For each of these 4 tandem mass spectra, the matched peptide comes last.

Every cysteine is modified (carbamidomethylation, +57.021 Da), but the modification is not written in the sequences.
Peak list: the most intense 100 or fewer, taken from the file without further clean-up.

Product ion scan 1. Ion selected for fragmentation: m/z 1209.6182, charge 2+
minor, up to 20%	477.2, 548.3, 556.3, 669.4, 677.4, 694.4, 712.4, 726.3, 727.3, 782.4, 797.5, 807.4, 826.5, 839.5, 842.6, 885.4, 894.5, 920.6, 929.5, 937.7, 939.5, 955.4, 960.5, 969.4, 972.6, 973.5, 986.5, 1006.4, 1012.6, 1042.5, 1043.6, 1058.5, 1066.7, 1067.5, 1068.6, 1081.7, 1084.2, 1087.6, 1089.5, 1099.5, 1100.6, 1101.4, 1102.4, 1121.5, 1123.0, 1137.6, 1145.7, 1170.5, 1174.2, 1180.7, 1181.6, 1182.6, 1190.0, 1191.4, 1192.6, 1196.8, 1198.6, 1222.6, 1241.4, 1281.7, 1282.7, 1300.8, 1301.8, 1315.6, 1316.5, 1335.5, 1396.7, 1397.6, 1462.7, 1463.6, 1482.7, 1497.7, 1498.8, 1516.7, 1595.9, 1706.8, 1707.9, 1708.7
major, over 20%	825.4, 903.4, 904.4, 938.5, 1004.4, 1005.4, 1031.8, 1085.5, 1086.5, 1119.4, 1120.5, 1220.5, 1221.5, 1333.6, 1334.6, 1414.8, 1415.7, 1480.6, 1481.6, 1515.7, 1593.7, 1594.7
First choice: IGVSPEEILFLTDTPEEATAASK [0.99]
Mass error: +0.2 ppm; Bonds covered: 12 of 22; Neutral mass: 2417.222 Da
Ions assigned: 1333.6 = y13; 1480.6 = y14; 1119.4 = y11; 1004.4 = y10; 1481.6 = y14 13C; 903.4 = y9; 1085.5 = b10; 1220.5 = y12; 1334.6 = y13 13C; 1593.7 = y15; 1594.7 = y15 13C; 1221.5 = y12 13C; 1031.8 = y19²⁺; 825.4 = b8; 1120.5 = y11 13C; 938.5 = b9; 1005.4 = y10 13C; 1414.8 = b13; 904.4 = y9 13C; 1515.7 = b14; 1086.5 = b10 13C; 1415.7 = b13 13C; 1198.6 = b11; 1067.5 = b10-H2O; 1281.7 = b12-H2O; 939.5 = b9 13C; 1516.7 = b14 13C; 807.4 = b8-H2O; 1282.7 = b12-H2O 13C; 1180.7 = b11-H2O; 677.4 = y7; 1463.6 = y14-NH3; 548.3 = y6; 1315.6 = y13-H2O; 1181.6 = b11-H2O 13C; 986.5 = y10-H2O; 1706.8 = y16; 1462.7 = y14-H2O; 1497.7 = b14-H2O; 477.2 = y5; 1068.6 = b10-H2O 13C; 885.4 = y9-H2O; 1396.7 = b13-H2O; 826.5 = b8 13C; 694.4 = b7-H2O; 1397.6 = b13-H2O 13C

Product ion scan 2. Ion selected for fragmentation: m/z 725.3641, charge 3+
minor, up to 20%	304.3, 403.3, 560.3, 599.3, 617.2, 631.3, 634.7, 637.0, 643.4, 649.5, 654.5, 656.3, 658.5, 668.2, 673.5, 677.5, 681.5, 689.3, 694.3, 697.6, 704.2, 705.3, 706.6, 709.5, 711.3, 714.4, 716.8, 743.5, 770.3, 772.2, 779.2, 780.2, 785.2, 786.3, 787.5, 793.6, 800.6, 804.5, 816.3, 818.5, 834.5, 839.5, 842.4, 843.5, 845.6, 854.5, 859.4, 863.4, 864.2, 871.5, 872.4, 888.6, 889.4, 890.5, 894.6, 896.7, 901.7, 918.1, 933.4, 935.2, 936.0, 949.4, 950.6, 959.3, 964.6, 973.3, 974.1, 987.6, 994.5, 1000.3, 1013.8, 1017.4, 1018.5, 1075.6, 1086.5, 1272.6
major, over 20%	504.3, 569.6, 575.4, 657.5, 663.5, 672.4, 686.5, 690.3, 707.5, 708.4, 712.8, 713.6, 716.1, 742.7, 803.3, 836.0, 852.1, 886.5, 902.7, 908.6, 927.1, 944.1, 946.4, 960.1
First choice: EVTTGEIDQIGEVLDATVER [0.99]
Mass error: -2.1 ppm; Bonds covered: 9 of 19; Neutral mass: 2173.070 Da
Ions assigned: 690.3 = y6; 886.5 = b17²⁺; 803.3 = y7; 836.0 = b16²⁺; 686.5 = b13²⁺; 927.1 = b18-H2O²⁺; 742.7 = b14²⁺; 504.3 = y4; 575.4 = y5; 936.0 = b18²⁺; 637.0 = b12²⁺; 1272.6 = b12; 800.6 = b15²⁺; 403.3 = y3; 1086.5 = b10; 804.5 = y7 13C; 617.2 = b6; 304.3 = y2

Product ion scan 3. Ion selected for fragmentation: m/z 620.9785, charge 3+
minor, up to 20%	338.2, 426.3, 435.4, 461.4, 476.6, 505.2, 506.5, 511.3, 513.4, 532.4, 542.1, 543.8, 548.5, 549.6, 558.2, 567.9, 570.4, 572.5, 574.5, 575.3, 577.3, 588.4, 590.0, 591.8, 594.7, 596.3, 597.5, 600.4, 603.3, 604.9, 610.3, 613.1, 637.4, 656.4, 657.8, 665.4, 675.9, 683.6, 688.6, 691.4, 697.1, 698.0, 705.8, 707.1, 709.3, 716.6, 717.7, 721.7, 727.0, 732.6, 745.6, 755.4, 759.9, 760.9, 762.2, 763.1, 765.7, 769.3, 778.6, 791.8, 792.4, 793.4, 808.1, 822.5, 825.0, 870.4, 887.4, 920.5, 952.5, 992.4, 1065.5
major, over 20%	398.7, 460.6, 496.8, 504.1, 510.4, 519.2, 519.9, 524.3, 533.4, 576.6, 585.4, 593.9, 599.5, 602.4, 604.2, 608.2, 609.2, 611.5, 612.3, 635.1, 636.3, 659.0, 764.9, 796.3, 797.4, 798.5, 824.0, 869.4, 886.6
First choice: LTPHFLCPVCGQLYR [0.99]
Mass error: -2.0 ppm; Bonds covered: 8 of 14; Neutral mass: 1859.914 Da
Ions assigned: 796.3 = y6; 824.0 = y13²⁺; 496.8 = y8²⁺; 533.4 = b9²⁺; 636.3 = y5; 576.6 = y9²⁺; 869.4 = b7; 797.4 = y6 13C; 992.4 = y8; 637.4 = y5 13C; 709.3 = b6; 870.4 = b7 13C; 596.3 = b5; 705.8 = b12²⁺; 338.2 = y2; 1065.5 = b9; 435.4 = b7²⁺

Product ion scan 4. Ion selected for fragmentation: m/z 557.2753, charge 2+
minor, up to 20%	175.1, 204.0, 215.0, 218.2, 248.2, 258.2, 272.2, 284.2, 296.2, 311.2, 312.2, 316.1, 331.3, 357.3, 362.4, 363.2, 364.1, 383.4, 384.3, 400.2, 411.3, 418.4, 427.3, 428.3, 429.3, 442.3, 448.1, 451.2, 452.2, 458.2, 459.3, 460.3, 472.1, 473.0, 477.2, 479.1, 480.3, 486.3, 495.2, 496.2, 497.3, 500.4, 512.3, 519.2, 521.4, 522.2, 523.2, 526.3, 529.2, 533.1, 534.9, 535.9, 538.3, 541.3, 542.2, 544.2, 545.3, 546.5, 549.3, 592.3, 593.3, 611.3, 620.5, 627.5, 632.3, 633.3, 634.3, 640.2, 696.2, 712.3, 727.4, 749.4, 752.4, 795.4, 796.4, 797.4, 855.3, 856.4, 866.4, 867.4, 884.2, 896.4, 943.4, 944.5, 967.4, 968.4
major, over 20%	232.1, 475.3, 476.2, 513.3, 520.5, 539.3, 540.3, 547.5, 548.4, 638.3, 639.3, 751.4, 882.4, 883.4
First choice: ACMLYGSLAK [0.99]
Mass error: +0.2 ppm; Bonds covered: 8 of 9; Neutral mass: 1112.536 Da
Ions assigned: 882.4 = y8; 638.3 = y6; 751.4 = y7; 639.3 = b5; 883.4 = y8 13C; 475.3 = y5; 232.1 = b2; 476.2 = b4; 363.2 = b3; 752.4 = y7 13C; 215.0 = b2-NH3; 418.4 = y4; 448.1 = a4; 967.4 = b9; 477.2 = b4 13C; 331.3 = y3; 968.4 = b9 13C; 204.0 = a2; 400.2 = y4-H2O; 896.4 = b8; 218.2 = y2; 640.2 = b5 13C; 364.1 = b3 13C

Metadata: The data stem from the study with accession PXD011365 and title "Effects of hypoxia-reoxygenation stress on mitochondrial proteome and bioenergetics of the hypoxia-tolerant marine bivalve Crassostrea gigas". Sample source (organism): Magallana gigas. The proteins had been digested by trypsin. MS2 resolution: low (0.5 m/z tolerance).